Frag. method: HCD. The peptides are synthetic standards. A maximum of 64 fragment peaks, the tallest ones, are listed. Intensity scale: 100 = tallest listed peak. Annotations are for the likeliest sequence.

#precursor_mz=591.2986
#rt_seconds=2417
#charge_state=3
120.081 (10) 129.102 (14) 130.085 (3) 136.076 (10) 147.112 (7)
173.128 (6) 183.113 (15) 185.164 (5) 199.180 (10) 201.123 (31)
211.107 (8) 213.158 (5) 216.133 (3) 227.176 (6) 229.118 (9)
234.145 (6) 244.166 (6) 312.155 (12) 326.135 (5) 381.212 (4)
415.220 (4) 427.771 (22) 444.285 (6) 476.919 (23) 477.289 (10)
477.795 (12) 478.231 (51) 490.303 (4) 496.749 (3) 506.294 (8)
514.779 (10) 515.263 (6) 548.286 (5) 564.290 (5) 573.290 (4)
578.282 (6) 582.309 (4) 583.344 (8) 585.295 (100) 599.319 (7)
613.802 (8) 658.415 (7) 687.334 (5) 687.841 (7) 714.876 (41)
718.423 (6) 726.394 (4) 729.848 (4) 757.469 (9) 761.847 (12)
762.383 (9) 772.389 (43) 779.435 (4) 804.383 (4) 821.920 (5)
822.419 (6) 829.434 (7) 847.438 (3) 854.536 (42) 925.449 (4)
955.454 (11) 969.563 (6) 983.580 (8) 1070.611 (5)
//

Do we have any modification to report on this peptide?
No, nothing to report.

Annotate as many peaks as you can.
147.112  y1
234.145  y2
381.212  y3
599.319  y5
762.383  y6
925.449  y7
714.876  y11(2+)
476.919  y11(3+)
772.389  y12(2+)
515.263  y12(3+)
821.920  y13(2+)
548.286  y13(3+)
229.118  b2
847.438  b7
129.102  y1-H2O
130.085  y1-NH3
216.133  y2-H2O
211.107  b2-H2O
326.135  b3-H2O
829.434  b7-H2O
415.220  b7-H2O(2+)
496.749  b8-H2O(2+)
578.282  b9-H2O(2+)
613.802  b10-H2O(2+)
687.334  b11-H2O(2+)
804.383  b13-H2O(2+)
201.123  a2
585.295  prec-H2O(3+)
312.155  internal-VDP
120.081  immonium F
136.076  immonium Y
687.841  b11-H2O(2+) 13C
822.419  y13(2+) 13C

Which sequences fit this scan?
{"EVDPIRHYYAFFSK": "99%"}